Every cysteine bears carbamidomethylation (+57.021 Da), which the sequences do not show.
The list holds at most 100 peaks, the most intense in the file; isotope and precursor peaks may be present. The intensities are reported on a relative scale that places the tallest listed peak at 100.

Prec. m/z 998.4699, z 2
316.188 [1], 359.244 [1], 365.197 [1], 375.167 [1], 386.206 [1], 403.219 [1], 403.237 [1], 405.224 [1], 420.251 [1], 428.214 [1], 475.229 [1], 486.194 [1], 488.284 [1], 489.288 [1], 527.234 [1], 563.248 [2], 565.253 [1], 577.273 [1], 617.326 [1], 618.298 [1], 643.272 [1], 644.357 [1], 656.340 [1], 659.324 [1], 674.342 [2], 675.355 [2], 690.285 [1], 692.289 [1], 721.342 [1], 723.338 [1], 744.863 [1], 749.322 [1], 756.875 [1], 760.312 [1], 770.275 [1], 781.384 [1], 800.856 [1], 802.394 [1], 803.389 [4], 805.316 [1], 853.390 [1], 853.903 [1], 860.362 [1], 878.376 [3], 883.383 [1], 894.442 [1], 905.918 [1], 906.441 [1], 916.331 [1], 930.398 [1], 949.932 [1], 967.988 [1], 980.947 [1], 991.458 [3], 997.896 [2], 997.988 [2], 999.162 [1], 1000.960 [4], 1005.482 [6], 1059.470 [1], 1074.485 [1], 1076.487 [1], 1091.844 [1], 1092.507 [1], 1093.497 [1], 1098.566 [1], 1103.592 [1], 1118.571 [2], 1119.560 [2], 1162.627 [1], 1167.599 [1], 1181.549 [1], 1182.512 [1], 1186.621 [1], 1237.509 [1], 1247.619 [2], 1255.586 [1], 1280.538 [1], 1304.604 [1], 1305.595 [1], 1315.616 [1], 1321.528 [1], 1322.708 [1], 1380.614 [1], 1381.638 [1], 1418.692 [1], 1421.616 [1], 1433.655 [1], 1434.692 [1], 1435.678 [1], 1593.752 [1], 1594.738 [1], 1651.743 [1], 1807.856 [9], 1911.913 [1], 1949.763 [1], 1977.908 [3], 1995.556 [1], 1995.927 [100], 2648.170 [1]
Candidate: STK[hydroxyisobutyryl]CWELTTEGEEIAR (good)
PTMs: hydroxyisobutyrylation on K3
Molecular formula: C84H134N22O32S
Theoretical neutral mass: 1994.9255 Da
Cleavages seen: 12 of 15
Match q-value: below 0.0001
Neutral mass: 1994.925 Da
Residues the ladder does not order: S1-T2, I14-R16
Peak labels: 316.188 int. LTT | 359.244 y3 | 403.219 b3 | 488.284 y4 | 563.248 b4 | 617.326 y5 | 656.340 y6-H2O | 674.342 y6 | 749.322 b5 | 803.389 y7 | 860.362 b6-H2O | 878.376 b6 | 991.458 b7 | 1005.482 y9 | 1074.485 b8-H2O | 1092.507 b8 | 1118.571 y10 | 1247.619 y11 | 1304.604 b10-H2O | 1305.595 b10-NH3 | 1593.752 y13 | 1807.856 y14 | 1995.927 p

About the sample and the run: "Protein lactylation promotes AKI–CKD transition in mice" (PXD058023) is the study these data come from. Organism of origin: Mus musculus. The sample: material: kidney. Digestion was done with trypsin. The instrument in this experiment was timsTOF Pro. Where isotope peaks gave a fragment's charge, it was converted to its singly charged m/z.